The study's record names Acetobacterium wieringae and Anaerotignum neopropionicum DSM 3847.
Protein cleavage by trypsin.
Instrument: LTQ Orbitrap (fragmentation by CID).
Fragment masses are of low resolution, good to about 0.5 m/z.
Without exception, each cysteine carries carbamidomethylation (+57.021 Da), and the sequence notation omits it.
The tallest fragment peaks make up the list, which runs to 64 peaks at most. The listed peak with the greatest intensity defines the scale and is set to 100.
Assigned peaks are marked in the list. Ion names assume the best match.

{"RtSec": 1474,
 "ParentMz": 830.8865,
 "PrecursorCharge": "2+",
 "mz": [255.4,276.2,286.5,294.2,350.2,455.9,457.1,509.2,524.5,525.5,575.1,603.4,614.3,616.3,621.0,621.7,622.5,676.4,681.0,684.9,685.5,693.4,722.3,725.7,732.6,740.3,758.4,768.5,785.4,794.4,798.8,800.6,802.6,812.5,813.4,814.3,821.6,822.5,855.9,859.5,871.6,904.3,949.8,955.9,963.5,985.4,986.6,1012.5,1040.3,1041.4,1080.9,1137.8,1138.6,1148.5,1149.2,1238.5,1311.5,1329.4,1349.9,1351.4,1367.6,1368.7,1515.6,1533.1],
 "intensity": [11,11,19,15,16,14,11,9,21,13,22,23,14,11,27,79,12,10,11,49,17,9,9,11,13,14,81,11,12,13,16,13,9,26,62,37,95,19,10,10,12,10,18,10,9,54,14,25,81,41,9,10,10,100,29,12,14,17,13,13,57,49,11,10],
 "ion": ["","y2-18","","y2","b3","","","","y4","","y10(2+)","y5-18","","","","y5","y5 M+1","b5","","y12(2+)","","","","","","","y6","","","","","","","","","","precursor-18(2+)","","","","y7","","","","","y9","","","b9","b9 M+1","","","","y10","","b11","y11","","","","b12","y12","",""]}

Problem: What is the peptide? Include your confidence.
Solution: YEGYYGGIHPTEFK - near certain